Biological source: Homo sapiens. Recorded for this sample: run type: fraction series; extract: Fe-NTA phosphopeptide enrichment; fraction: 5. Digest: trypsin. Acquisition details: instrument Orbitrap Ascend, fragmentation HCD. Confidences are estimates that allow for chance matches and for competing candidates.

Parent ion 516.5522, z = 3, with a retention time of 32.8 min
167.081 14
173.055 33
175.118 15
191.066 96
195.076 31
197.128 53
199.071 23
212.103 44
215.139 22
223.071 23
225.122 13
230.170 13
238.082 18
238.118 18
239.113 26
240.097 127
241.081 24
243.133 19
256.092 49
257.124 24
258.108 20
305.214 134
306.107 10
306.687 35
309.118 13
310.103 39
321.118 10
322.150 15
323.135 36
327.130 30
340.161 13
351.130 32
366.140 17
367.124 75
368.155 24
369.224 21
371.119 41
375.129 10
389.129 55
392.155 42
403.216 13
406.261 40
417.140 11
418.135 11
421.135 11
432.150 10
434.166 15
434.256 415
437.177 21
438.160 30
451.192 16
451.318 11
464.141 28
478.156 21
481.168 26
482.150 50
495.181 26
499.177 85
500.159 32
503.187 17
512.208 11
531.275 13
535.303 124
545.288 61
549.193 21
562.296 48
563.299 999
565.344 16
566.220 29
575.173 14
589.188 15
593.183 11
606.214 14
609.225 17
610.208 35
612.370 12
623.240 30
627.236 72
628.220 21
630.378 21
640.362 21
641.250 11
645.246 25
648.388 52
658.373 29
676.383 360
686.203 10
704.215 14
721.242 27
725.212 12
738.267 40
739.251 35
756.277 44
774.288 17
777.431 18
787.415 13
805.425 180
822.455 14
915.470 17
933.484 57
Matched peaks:
y2+ +GD 191.066
b1+ +[TMTpro]-E 434.256
b2+ +E 563.299
b3+ +L 676.383
b4+ +E 805.425
b5+ +Q 933.484
y2-H2O+ 173.055
y4-H3PO4+ 389.129
y6-H3PO4+ 645.246
y6-H2O+ 725.212
y7-H3PO4+ 774.288
b2-H2O+ 545.288
b3-H2O+ 658.373
b4-H2O+ 787.415
b5-H2O+ 915.470
a1+ 406.261
a2+ 535.303
a3+ 648.388
a4+ 777.431
internal-EL-CO 215.139
internal-EL-H2O 225.122
internal-EQ-H2O 240.097
internal-EL 243.133
internal-QQ 257.124
internal-EQ 258.108
whole tag 305.214
Leading candidate: [TMTpro]-EELEQQT[Phospho]DGD
Estimated probability: 0.99
Calculated monoisotopic mass: 1546.6361 Da
Precursor mass error: -0.8 ppm
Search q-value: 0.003